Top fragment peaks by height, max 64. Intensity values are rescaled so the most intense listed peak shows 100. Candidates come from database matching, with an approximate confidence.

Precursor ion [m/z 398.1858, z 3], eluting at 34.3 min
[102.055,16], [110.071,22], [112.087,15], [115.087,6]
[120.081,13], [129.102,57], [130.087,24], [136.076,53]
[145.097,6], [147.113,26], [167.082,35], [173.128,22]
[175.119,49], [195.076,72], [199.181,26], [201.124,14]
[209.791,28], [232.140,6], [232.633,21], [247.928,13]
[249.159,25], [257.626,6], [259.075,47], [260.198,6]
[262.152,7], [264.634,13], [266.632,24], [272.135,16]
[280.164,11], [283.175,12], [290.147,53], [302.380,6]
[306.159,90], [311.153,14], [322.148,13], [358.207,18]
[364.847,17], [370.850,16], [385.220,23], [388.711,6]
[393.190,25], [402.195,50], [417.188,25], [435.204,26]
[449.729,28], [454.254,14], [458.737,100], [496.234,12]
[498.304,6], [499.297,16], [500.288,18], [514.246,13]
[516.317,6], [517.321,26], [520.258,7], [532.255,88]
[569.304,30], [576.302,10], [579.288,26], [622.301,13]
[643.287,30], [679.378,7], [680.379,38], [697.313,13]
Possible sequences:
1. EM[+15.9949]LRDPEMR (prob. 0.99)
Monoisotopic mass: 1191.5376 Da
Precursor mass error: -1.7 ppm
Protein: Serine/threonine-protein kinase MRCK alpha (CDC42BPA, Q5VT25)
Position in protein: 1559-1567
Organism: Homo sapiens
Precursor neutral mass: 1191.536 Da
Order not shown by the fragments: E1-M2, R4-D5
Interpreted peaks: y1 at 175.119 | y2 at 306.159 | y3 at 435.204 | y4 at 532.255 | y4 2+ at 266.632 | y6 2+ at 402.195 | y7 2+ at 458.737 | y3-H2O at 417.188 | y4-H2O at 514.246 | y4-H2O 2+ at 257.626 | y6-H2O 2+ at 393.190 | y7-H2O 2+ at 449.729 | b2-H2O at 259.075 | b4-H2O 2+ at 264.634 | b5-H2O at 643.287 | b5-H2O 2+ at 322.148 | a1 at 102.055 | int(RD) at 272.135 | int(LRD) at 385.220 | immonium R-NH3 at 112.087

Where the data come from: The sample was sourced from Homo sapiens. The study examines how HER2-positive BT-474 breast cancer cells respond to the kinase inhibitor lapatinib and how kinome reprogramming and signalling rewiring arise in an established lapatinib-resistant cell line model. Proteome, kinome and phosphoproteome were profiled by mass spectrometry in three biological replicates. Experimental condition: material: cultured breast cancer cells. The proteins were cleaved with trypsin. The fragments were produced by HCD.